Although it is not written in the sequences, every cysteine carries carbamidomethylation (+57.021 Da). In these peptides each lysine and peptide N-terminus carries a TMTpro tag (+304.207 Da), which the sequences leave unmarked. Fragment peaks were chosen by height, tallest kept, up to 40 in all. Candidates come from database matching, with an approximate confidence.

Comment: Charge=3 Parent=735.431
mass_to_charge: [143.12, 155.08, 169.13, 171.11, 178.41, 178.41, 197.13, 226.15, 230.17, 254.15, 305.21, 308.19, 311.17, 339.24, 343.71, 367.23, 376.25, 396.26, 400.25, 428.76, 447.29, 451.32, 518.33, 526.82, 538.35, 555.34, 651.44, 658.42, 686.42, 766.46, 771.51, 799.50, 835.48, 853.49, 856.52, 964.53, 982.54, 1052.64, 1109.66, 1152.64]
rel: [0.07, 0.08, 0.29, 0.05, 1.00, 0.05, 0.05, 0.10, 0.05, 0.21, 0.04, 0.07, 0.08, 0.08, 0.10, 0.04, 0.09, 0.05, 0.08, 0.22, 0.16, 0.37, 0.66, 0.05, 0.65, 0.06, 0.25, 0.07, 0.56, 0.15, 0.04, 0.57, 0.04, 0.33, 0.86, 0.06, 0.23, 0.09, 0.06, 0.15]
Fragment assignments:
451.32 y1
538.35 y2
651.44 y3
766.46 y4
853.49 y5
982.54 y6
1152.64 y8
376.25 b1
447.29 b2
518.33 b3
686.42 b5
799.50 b6
856.52 b7
1052.64 b9
1109.66 b10
835.48 y5-H2O
964.53 y6-H2O
658.42 a5
771.51 a6
143.12 LG-CO internal
155.08 GP internal
169.13 PV-CO internal
171.11 LG internal
197.13 PV internal
254.15 GPV internal
311.17 AAPA internal
367.23 LGPV internal
305.21 tag ion
Sequence: AAAPALGPVGLESDLSK (firm)
PTMs: only the fixed ones
Elemental formula: C86[13C]14H168N20[15N]4O30
Calculated monoisotopic mass: 2203.2709 Da
Matched intensity: 77%
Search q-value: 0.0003
Neutral mass: 2203.271 Da
Specificity: one end was not made by the enzyme
Residues whose order the peaks leave open: P4-A5, P8-V9

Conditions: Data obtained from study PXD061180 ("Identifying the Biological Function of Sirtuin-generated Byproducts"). The sample under study is from Homo sapiens. The sample: strain: HCT116; material: cell lysate; extract: soluble fraction after 48-58 °C heat gradient; multiplexed treatments: water control, O-acetyl-ADP-ribose, ADP-ribose, nicotinamide, NAD, AMP (1 mM each). Protein cleavage by trypsin. Instrument: Orbitrap Fusion Lumos; fragmentation: HCD.